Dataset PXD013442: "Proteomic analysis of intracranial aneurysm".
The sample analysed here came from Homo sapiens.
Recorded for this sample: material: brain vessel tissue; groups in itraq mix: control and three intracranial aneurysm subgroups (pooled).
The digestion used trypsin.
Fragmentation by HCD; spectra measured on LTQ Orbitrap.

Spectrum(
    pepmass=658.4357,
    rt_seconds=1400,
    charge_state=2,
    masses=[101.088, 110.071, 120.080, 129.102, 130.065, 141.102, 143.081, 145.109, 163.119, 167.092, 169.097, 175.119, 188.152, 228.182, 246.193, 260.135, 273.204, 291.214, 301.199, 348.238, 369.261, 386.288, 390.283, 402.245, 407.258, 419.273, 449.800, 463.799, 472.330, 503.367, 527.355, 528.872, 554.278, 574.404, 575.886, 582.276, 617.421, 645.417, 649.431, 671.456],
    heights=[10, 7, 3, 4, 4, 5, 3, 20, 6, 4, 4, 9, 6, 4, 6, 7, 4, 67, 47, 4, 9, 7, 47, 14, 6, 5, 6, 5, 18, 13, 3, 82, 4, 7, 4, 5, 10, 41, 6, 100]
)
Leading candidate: (itraq4)-DLK(itraq4)PAIVK(itraq4)
Chance of being right: 99%
Formula: C53[13C]9H110N13[15N]3O14
Calculated mass: 1314.8600 Da
Backbone bonds with an ion: 7 of 7
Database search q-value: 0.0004
Measured neutral mass: 1314.857 Da
Order not fixed by the main ion series: none
Explained peaks:
ion	m/z
y1+	291.214
y2+	390.283
y3+	503.367
y4+	574.404
y5+	671.456
y6++	472.330
y7++	528.872
b1+	260.135
b3+	645.417
b5++	407.258
b6++	463.799
y1-H2O+	273.204
a3+	617.421
precursor-H2O++	649.431
internal PA-CO	141.102
internal PA	169.097
internal LK(itraq4)	386.288
cleaved tag	145.109